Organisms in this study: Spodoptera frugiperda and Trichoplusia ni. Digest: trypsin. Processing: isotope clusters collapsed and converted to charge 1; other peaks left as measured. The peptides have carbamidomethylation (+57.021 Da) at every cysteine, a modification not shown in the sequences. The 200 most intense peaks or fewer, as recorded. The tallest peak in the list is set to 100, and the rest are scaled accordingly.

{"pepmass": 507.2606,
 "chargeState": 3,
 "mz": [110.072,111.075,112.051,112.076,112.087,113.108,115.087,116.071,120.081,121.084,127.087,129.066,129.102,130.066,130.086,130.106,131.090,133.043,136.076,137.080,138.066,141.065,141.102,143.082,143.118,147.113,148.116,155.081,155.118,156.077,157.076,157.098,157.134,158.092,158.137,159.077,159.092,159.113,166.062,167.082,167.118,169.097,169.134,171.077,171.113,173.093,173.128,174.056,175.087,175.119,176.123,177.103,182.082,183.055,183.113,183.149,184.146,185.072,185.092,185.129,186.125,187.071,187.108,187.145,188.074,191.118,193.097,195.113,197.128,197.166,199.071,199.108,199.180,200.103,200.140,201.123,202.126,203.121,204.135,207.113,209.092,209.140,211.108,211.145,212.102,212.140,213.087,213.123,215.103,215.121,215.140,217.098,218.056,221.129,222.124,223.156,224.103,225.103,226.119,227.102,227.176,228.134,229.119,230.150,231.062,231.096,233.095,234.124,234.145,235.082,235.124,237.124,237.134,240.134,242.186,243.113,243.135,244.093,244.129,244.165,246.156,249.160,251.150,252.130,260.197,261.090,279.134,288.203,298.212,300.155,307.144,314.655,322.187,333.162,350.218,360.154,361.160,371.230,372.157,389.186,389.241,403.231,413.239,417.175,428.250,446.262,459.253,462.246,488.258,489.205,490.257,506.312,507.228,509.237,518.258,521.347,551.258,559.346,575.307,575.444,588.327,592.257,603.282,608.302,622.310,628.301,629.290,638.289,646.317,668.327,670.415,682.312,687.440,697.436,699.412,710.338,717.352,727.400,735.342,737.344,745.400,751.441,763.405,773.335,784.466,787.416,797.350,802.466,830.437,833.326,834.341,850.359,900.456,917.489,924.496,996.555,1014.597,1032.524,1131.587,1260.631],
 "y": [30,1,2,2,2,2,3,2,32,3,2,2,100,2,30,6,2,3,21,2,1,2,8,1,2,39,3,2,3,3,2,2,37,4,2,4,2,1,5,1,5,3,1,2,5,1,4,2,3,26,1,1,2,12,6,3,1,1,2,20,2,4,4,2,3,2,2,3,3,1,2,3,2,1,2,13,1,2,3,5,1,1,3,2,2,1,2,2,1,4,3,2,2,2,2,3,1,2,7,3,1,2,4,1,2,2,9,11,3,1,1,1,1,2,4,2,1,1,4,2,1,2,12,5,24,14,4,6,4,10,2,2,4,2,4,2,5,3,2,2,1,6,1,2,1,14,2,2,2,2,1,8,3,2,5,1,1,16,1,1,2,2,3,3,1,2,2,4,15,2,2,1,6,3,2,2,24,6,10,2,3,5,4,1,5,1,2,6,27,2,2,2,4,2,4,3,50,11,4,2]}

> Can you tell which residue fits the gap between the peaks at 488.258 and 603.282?
A residue mass of 115.027, that of aspartate (D), matches the observed gap of 115.024.

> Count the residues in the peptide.
Length: 13 residues.

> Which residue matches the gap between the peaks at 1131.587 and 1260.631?
The step is 129.044; glutamate (E) has residue mass 129.043 and matches it.

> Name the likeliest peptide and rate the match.
  KMEVDDDKLGELK (0.99)

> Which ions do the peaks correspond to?
129.10: y1-H2O, 130.09: y1-NH3, 130.11: y1-H2O isotope, 131.09: y1-NH3 isotope, 147.11: y1, 148.12: y1 isotope, 215.12: y4-NH3^2+, 242.19: y2-H2O, 243.11: b2-NH3, 260.20: y2, 300.16: int(LGE), 371.23: y3-H2O, 372.16: b3-NH3, 389.19: b3, 389.24: y3, 413.24: int(LGEL), 417.18: b7^2+, 428.25: y4-H2O, 446.26: y4, 459.25: y8^2+, 488.26: b4, 559.35: y5, 603.28: b5, 622.31: y11-NH3^2+, 670.42: y6-NH3, 687.44: y6, 784.47: y7-H2O, 802.47: y7, 833.33: b7, 917.49: y8, 1032.52: y9, 1131.59: y10, 1260.63: y11

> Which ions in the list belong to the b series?
b3, b4, b5 and b7.